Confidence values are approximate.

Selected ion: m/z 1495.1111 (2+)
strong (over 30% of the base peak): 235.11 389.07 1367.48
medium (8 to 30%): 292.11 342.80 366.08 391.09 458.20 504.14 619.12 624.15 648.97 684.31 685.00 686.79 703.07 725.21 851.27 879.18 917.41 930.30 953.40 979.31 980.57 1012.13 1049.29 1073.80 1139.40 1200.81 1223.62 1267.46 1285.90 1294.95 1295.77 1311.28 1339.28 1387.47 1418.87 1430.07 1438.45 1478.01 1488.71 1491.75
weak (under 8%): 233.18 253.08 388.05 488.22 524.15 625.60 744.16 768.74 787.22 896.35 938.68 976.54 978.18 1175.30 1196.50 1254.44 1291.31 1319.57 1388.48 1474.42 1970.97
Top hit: no peptide assigned
Observed mass: 2988.208 Da

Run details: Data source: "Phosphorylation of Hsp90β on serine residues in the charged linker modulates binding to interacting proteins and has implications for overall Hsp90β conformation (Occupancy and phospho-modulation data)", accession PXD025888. In terms of species, the sample is from Homo sapiens. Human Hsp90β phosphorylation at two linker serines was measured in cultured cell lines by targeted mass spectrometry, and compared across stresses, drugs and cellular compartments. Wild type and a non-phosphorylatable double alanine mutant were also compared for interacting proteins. Tandem mass spectra were obtained on Orbitrap Fusion. MS2 resolution: low (0.5 m/z tolerance).